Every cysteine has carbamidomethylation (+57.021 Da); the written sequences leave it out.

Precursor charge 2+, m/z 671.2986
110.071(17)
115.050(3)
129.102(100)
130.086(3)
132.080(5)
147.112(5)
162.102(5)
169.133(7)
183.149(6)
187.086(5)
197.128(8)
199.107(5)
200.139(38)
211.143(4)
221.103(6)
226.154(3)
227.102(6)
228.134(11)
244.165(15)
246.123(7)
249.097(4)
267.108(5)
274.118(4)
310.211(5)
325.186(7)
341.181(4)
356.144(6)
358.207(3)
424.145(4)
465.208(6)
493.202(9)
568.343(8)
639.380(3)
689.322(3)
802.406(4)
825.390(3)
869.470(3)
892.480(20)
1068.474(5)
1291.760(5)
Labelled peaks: a2 (246.12), b2 (274.12), y6 (825.39), y8 (1068.47)
Potential peptides:
1) SWNECIETFR, toss-up
Measured neutral mass: 1340.583 Da

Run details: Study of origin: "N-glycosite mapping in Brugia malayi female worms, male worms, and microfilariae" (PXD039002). Sample: Brugia malayi. Experimental condition: material: microfilariae; time: microfilariae; treatment: PNGase F deglycosylation in 18O water; extract: total tryptic peptides (no enrichment). Protein digestion was performed with trypsin. Data were collected with HCD fragmentation on Q Exactive.